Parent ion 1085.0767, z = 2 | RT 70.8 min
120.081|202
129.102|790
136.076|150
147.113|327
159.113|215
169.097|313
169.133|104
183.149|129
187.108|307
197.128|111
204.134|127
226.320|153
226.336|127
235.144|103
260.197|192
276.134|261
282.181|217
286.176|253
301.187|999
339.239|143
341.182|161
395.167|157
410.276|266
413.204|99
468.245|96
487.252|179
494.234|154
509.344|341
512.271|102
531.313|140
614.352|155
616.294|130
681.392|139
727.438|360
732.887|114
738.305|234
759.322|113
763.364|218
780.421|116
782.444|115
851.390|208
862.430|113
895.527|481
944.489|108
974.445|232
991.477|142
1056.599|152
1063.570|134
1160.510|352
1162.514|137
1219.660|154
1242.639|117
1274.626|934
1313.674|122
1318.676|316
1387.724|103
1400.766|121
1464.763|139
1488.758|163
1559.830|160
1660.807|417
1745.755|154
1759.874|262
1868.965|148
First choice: APIKVGDTIPSVEVFEGEPGK
Confidence in the match: 99%
Modifications: none | Calculated mass: 2168.1365 Da | Mass error: +1.1 ppm | Bond coverage: 15 of 20 | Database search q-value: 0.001 | Organism: Rattus norvegicus | Residues whose order the peaks leave open: A1-P2, G6-D7, P10-V12, G17-E18
Peak assignments: 120.081 = imm. F, 129.102 = y1-H2O, 147.113 = y1, 169.097 = b2, 187.108 = y2-NH3, 204.134 = y2, 282.181 = b3, 301.187 = y3, 339.239 = internal PIK, 410.276 = b4, 413.204 = y4-NH3, 487.252 = y5, 509.344 = b5, 512.271 = internal PSVEV, 616.294 = y6, 681.392 = b7, 763.364 = y7, 782.444 = b8, 862.430 = y8, 895.527 = b9, 944.489 = y18++, 974.445 = y9-NH3, 991.477 = y9, 1274.626 = y12, 1488.758 = y14, 1660.807 = y16, 1759.874 = y17, 1868.965 = b18

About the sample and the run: In terms of species, the sample is from Rattus norvegicus. The sample: strain: Brown Norway; material: visual cortex; treatment: orchiectomy. Digested with trypsin. What were the spectra measured on? Orbitrap Exploris 480.